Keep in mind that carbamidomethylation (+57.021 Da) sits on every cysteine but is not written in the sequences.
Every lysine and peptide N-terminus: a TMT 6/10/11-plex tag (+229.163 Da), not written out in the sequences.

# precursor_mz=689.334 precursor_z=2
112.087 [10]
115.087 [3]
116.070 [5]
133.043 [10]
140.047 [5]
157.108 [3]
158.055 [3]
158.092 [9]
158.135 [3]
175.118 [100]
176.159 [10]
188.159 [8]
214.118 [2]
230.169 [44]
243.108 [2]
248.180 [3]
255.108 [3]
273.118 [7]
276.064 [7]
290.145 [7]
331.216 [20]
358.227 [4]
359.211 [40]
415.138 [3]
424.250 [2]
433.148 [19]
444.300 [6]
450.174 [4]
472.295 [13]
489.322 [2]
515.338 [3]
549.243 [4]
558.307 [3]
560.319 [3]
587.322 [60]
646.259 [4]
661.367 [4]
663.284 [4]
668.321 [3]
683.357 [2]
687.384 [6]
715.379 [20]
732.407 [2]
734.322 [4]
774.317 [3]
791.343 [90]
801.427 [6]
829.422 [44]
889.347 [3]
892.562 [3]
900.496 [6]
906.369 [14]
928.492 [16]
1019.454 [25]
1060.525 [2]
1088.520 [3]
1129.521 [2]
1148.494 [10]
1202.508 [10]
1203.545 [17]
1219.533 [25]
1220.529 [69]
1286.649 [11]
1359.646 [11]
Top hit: ELDGANVCDR
Match confidence: confident, 99%
Modified residues: only the fixed ones; Elemental formula: C52[13C]4H93N16[15N]O21S; Calculated monoisotopic mass: 1376.6557 Da; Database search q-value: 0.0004; Taxon: Nematostella vectensis; Neutral mass: 1376.653 Da; Residues the ladder does not order: none
Explained peaks:
y1+ +R	175.12
y2+ +D	290.15
y3+ +C	450.17
y4+ +V	549.24
y5+ +N	663.28
y6+ +A	734.32
y7+ +G	791.34
y8+ +D	906.37
y9+ +L	1019.45
b1+ +E	359.21
b2+ +L	472.30
b3+ +D	587.32
b5+ +GA	715.38
b6+ +N	829.42
b7+ +V	928.49
b8+ +C	1088.52
b9+ +D	1203.55
y1-H2O+	157.11
y1-NH3+	158.09
y2-NH3+	273.12
y3-NH3+	433.15
y5-NH3+	646.26
y7-NH3+	774.32
y8-NH3+	889.35
a1+	331.22
a2+	444.30
a5+	687.38
a6+	801.43
a7+	900.50
a8+	1060.53
int NV	214.12
int GAN	243.11
int CD	276.06
imm(R-NH3)	112.09
imm(C(cam))	133.04
cleaved tag	230.17

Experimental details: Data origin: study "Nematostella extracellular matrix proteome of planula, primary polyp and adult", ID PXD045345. The sample analysed here came from Nematostella vectensis. Experimental condition: material: decellularized mesoglea (extracellular matrix). Proteolytic enzyme: trypsin. MS used: Q Exactive.